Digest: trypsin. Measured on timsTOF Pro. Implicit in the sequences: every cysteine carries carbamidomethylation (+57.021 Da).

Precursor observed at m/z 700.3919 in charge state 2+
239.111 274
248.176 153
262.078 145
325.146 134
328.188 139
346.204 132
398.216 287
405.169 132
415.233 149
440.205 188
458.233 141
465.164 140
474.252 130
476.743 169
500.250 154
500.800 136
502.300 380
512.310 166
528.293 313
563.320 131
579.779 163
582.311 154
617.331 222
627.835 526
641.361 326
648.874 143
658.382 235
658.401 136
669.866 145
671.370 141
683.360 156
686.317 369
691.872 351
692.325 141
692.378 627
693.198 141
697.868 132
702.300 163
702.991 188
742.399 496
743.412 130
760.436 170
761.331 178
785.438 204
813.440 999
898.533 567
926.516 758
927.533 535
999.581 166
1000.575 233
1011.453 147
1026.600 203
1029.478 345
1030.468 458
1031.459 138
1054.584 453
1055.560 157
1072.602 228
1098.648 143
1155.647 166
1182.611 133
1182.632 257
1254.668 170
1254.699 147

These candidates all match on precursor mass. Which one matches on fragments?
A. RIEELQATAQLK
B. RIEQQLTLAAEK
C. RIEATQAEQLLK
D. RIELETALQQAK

D, RIELETALQQAK. Matched b and y ions stand at 1 for A, 0 for B, 0 for C and 9 for D.

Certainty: near certain, 99%
Fragment matches: b7 813.440 | b8 926.516 | b6 742.399 | b9 1054.584 | precursor-NH3²⁺ 691.872 | b5 641.361 | b7-H2O²⁺ 398.216 | b10 1182.632 | y6 658.382 | a7 785.438 | b4 512.310 | y3 346.204 | y4 474.252